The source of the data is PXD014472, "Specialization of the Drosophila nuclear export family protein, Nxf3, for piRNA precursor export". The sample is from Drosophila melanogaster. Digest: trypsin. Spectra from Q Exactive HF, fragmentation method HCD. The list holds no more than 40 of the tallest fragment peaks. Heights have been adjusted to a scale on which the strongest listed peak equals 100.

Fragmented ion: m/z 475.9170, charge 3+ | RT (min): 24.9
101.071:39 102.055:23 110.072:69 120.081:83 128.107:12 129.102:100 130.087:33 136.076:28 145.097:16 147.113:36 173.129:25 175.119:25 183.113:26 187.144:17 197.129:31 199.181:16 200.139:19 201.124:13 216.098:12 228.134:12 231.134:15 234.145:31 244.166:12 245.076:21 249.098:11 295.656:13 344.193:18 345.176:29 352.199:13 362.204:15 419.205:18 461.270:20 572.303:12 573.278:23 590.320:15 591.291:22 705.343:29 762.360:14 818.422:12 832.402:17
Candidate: QLQHTLN(deam)EVQSK (0.99)
Monoisotopic mass: 1424.7260 Da; Precursor mass error: +2.3 ppm; Observed mass: 1424.729 Da
Peak assignments: y1-H2O+ at 129.10, H immonium at 110.07, a1+ at 101.07, y1+ at 147.11, y1-NH3+ at 130.09, y2+ at 234.15, y3-NH3+ at 345.18, y6+ at 705.34, E immonium at 102.06, y5-NH3+ at 573.28, b5-NH3+ at 591.29, internal-N(deam)E at 245.08, y4+ at 461.27, internal-VQ-CO at 200.14, y3-H2O+ at 344.19, y5+ at 590.32, y3+ at 362.20, y5++ at 295.66, b3-H2O+ at 352.20, y5-H2O+ at 572.30, internal-VQ at 228.13, internal-QS at 216.10, y7+ at 818.42